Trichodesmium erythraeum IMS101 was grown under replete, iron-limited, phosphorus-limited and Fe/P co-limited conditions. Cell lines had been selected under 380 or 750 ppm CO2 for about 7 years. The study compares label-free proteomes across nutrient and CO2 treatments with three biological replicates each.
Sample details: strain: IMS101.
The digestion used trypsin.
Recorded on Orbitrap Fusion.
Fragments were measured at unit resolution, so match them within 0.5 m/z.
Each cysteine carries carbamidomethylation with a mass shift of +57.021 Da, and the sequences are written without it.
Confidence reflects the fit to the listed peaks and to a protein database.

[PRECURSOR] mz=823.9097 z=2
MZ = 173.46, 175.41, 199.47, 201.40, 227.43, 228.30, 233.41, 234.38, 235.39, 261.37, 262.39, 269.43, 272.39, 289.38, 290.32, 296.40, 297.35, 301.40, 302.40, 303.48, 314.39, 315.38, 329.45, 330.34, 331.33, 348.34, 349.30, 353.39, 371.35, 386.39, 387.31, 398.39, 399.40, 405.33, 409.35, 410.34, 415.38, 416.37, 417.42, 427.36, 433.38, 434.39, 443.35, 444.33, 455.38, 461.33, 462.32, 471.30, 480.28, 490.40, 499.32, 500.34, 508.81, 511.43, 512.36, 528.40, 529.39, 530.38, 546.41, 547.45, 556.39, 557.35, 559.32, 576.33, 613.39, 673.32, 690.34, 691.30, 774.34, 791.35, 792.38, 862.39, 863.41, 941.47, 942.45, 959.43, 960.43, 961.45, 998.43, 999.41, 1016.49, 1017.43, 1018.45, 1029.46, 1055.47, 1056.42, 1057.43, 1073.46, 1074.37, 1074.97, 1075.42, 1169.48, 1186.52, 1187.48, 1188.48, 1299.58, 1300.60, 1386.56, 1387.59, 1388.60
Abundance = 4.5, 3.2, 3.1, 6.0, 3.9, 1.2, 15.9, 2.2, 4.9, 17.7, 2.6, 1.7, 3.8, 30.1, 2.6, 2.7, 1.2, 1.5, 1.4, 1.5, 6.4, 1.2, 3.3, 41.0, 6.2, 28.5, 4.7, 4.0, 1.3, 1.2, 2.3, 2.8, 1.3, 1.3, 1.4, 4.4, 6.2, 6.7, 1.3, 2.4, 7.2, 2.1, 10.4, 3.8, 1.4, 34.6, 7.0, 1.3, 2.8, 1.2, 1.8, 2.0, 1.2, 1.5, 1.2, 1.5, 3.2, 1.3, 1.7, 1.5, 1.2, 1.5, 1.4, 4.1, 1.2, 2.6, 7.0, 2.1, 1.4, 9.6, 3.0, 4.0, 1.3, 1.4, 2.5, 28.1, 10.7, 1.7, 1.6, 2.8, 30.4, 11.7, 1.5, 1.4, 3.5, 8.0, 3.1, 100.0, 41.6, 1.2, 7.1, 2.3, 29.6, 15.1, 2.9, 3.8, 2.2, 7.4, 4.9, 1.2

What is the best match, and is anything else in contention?
IFSLLGGPATNDGDNR 0.99

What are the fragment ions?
[(289.38, "y2 +NR"), (576.33, "y5 +DGD"), (690.34, "y6 +N"), (791.35, "y7 +T"), (862.39, "y8 +A"), (959.43, "y9 +P"), (480.28, "y9²⁺"), (1016.49, "y10 +G"), (1073.46, "y11 +G"), (1299.58, "y13 +LL"), (1386.56, "y14 +S"), (261.37, "b2 +IF"), (348.34, "b3 +S"), (387.31, "y3-NH3"), (673.32, "y6-NH3"), (942.45, "y9-NH3"), (999.41, "y10-NH3"), (1055.47, "y11-H2O"), (1056.42, "y11-NH3"), (330.34, "b3-H2O"), (443.35, "b4-H2O"), (233.41, "a2"), (433.38, "a4"), (461.33, "y4 or b4"), (1186.52, "y12 or b12"), (691.30, "y6 isotope"), (792.38, "y7 isotope"), (863.41, "y8 isotope"), (960.43, "y9 isotope"), (1017.43, "y10 isotope"), (1057.43, "y11-NH3 isotope"), (1074.37, "y11 isotope"), (1300.60, "y13 isotope"), (1387.59, "y14 isotope")]